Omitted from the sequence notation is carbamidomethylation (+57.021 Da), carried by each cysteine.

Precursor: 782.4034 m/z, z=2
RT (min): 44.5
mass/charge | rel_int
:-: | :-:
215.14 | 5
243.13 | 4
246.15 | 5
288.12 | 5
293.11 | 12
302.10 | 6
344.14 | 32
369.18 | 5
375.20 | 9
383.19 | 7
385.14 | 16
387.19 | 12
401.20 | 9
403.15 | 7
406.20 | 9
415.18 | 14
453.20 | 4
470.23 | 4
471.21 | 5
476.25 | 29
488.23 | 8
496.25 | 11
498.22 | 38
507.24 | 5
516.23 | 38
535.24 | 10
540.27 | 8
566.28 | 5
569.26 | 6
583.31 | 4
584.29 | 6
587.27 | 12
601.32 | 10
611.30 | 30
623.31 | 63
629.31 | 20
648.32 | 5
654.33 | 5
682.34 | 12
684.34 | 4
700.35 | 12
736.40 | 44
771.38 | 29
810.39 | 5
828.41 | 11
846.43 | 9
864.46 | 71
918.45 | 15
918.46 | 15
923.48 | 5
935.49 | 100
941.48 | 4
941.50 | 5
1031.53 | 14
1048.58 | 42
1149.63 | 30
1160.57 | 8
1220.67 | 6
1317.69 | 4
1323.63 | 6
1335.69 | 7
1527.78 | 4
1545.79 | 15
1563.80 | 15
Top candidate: LDDATLAQLFTEAR
Estimated probability: 99%
PTMs: none | Chemical formula: C68H110N18O24 | Monoisotopic mass: 1562.7940 Da | Mass error: -1.1 ppm | Matched intensity: 73% | Bonds covered: 11 of 13 | Source protein: Putative NADH dehydrogenase/NAD(P)H nitroreductase CCNA_00059 (CCNA_00059, B8GXF0) | Position in protein: 4-17
Identified fragments:
mz,ion
215.14,int. TL
246.15,y2
288.12,int. DAT
302.10,int. DDA
344.14,b3
375.20,y3
387.19,a4
401.20,int. DATL
403.15,int. DDAT
415.18,b4
476.25,y4
488.23,a5
498.22,b5-H2O
516.23,b5
601.32,a6
611.30,b6-H2O
623.31,y5
629.31,b6
682.34,b7-H2O
700.35,b7
736.40,y6
810.39,b8-H2O
828.41,b8
864.46,y7
918.46,y8-NH3
923.48,b9-H2O
935.49,y8
941.50,b9
1048.58,y9
1149.63,y10
1317.69,y12-H2O
1335.69,y12
1563.80,precursor
Probable co-eluting peptide: ELYELFFQGYTR (2+), giving b2 243.13, b3 406.20, y4 496.25, b4 535.24, b5 648.32, y6 771.38, y7 918.45, y8 1031.53, y9 1160.57, y10 1323.63

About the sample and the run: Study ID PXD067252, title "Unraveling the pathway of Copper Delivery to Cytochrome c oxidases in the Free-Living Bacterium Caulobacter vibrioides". The material is from Caulobacter vibrioides NA1000. Conditions of this sample: strain: NA1000; material: whole cells. Cleaved with trypsin. Instrument | timsTOF Pro.